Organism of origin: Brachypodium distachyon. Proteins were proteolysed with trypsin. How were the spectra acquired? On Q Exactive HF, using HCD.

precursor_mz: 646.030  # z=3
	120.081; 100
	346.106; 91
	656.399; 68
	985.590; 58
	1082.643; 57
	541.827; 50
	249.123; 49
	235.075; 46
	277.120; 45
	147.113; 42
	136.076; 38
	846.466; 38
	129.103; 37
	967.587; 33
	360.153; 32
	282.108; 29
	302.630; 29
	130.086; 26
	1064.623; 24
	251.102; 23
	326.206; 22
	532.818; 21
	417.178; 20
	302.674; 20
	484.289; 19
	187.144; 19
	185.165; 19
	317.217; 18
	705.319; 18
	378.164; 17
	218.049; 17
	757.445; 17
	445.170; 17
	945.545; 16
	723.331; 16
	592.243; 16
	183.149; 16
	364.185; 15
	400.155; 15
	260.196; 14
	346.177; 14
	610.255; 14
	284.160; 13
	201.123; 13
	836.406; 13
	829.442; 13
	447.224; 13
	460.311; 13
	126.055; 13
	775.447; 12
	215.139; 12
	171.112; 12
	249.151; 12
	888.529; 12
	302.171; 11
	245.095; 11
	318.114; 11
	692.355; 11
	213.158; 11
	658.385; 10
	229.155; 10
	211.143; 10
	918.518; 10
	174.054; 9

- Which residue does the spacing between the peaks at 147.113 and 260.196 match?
  The spacing comes out at 113.083. That corresponds to leucine or isoleucine (L/I), residue mass 113.084.

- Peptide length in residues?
  It contains 17 residues.

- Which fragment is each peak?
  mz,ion
147.113,y1
260.196,y2
187.144,y3(2+)
460.311,y4
775.447,y7
888.529,y8
985.590,y9
1082.643,y10
541.827,y10(2+)
277.120,b2
378.164,b3
129.103,y1-H2O
130.086,y1-NH3
757.445,y7-H2O
967.587,y9-H2O
484.289,y9-H2O(2+)
1064.623,y10-H2O
532.818,y10-H2O(2+)
360.153,b3-H2O
723.331,b6-H2O
836.406,b7-H2O
249.123,a2
183.149,LP-CO internal
201.123,LS internal
211.143,LP internal
215.139,TL internal
251.102,SY internal
284.160,TLS-H2O internal
302.171,TLS internal
346.177,LSY-H2O internal
364.185,LSY internal
120.081,imm F
136.076,imm Y

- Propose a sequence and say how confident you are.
  FETLSYLPPLSVESLLK, probability 99%

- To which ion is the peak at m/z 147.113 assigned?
  m/z 147.113 is due to y1, that is, the last residue (K), charge 1+.

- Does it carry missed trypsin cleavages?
  Count: 0.

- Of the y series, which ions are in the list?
  y1, y2, y3, y4, y7, y8, y9 and y10.